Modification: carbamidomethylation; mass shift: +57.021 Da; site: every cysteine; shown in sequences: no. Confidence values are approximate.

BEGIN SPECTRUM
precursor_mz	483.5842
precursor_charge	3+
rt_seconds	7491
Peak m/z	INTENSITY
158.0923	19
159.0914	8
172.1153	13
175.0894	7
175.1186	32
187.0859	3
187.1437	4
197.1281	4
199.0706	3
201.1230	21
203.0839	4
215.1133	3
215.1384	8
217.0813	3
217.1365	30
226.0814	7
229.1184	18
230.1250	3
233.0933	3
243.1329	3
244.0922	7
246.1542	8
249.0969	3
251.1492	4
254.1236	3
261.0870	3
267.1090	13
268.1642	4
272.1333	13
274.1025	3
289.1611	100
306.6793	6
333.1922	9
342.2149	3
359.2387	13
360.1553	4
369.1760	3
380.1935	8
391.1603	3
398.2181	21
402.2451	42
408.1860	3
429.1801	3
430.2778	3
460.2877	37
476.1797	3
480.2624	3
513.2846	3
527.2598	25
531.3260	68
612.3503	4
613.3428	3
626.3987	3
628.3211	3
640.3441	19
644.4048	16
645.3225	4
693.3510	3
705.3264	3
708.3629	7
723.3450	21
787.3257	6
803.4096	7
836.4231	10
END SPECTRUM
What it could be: {"VEMASADTLATLAR": "99%"}
Modifications: none
Error: -2.3 ppm
Explained intensity: 35%
Backbone bonds with an ion: 8 of 13
Protein: Resistance-Nodulation-Cell Division (RND) multidrug efflux membrane fusion protein MexE (mexE, Q9I0Y9)
Measured neutral mass: 1447.731 Da
Assignments:
y1-NH3: 158.0923
y1: 175.1186
a2: 201.1230
b2: 229.1184
y2: 246.1542
internal SAD: 274.1025
y3-NH3: 342.2149
y3: 359.2387
b3: 360.1553
y4: 460.2877
y5: 531.3260
y6-H2O: 626.3987
y6: 644.4048
b8-H2O: 787.3257
Likely co-fragmented peptide: FLHEIYNEIGGR [z=3] - y3 289.1611, b3 398.2181, y4 402.2451, b4 527.2598, b5 640.3441, b6 803.4096

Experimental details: Sample source (organism): Pseudomonas aeruginosa PAO1. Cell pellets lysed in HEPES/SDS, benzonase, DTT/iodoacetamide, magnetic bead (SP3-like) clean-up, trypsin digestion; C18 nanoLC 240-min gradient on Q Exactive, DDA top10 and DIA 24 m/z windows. Conditions of this sample: material: cells; medium: M9 minimal medium; time: 16 h (mid-log phase). Proteins were proteolysed with trypsin. Measured on Q Exactive.